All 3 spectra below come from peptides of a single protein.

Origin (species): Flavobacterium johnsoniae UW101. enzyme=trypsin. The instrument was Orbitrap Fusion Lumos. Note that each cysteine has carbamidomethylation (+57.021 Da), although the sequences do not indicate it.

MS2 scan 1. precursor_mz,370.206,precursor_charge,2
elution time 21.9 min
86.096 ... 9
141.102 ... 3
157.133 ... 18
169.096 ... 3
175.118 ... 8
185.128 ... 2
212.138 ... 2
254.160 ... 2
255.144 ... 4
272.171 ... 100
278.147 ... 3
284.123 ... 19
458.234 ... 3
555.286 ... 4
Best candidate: ALPADPR, very strong
Ion assignments: {"y1": 175.118, "y2": 272.171, "y4": 458.234, "y5": 555.286, "y5²⁺": 278.147, "b2": 185.128, "y2-H2O": 254.160, "y2-NH3": 255.144, "a2": 157.133, "int(PA-CO)": 141.102, "int(PA)": 169.096, "int(PAD)": 284.123, "immonium L/I": 86.096}

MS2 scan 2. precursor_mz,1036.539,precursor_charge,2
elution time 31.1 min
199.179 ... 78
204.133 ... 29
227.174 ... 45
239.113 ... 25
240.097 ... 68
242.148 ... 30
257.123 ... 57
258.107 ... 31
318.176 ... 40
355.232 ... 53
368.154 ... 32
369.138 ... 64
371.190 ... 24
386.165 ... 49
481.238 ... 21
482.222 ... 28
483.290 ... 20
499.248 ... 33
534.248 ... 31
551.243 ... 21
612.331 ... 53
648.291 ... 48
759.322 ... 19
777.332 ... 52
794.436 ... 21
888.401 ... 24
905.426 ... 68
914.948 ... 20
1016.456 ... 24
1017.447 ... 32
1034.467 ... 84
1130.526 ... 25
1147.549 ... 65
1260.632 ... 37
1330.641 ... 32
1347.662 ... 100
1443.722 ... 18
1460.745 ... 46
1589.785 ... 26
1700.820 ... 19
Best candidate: IIQQEISLIEKENSENGK, very strong
Ion assignments: {"y2": 204.133, "y3": 318.176, "y5": 534.248, "y6": 648.291, "y7": 777.332, "y8": 905.426, "y9": 1034.467, "y10": 1147.549, "y11": 1260.632, "y12": 1347.662, "y13": 1460.745, "y14": 1589.785, "b2": 227.174, "b3": 355.232, "b4": 483.290, "b5": 612.331, "y7-H2O": 759.322, "y8-NH3": 888.401, "y9-H2O": 1016.456, "y9-NH3": 1017.447, "y10-NH3": 1130.526, "y12-NH3": 1330.641, "y13-NH3": 1443.722, "y15-NH3": 1700.820, "y16-NH3²⁺": 914.948, "b7-H2O": 794.436, "a2": 199.179, "int(QE-H2O)": 240.097, "int(IQ)": 242.148, "int(QQ)": 257.123, "int(QE)": 258.107, "int(QQE-H2O)": 368.154, "int(QEI)": 371.190, "int(QQE)": 386.165, "int(IQQE)": 499.248}

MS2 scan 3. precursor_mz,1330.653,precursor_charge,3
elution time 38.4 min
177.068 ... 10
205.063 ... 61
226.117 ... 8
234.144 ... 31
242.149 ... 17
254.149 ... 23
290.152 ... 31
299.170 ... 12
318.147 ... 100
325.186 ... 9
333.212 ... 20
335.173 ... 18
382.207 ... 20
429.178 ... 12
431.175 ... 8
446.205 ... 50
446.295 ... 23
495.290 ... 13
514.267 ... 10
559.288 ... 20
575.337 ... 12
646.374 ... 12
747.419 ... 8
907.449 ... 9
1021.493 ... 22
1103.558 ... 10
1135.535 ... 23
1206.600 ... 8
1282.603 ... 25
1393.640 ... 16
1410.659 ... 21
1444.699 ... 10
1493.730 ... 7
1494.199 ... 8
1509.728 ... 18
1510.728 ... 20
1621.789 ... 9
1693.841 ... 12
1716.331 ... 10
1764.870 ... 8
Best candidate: M(ox)GLQLTAEEIYSINHHSLKDAIVQFNGGCTAEIVSK, very strong
Ion assignments: {"y2": 234.144, "y3": 333.212, "y4": 446.295, "y5": 575.337, "y6": 646.374, "y7": 747.419, "y8": 907.449, "y10": 1021.493, "y11": 1135.535, "y12": 1282.603, "y13": 1410.659, "y14": 1509.728, "y16": 1693.841, "y31²⁺": 1716.331, "b2": 205.063, "b3": 318.147, "b4": 446.205, "b5": 559.288, "y13-NH3": 1393.640, "y29-NH3²⁺": 1621.789, "b3-CH4SO": 254.149, "b4-CH4SO": 382.207, "b4-NH3": 429.178, "b5-CH4SO": 495.290, "a2": 177.068, "a3": 290.152, "int(LQ)": 242.149, "int(GLQ)": 299.170, "int(TAEE)": 431.175, "y14 iso1": 1510.728}

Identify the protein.
Dipeptidyl-peptidase (Fjoh_0416, A5FMW8).

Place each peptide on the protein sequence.
MGLQLTAEEIYSINHHSLKDAIVQFNGGCTAEIVSK (40-75), IIQQEISLIEKENSENGK (150-167), ALPADPR (578-584).

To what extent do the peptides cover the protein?
Residue count: 61 covered of 714 total (9%).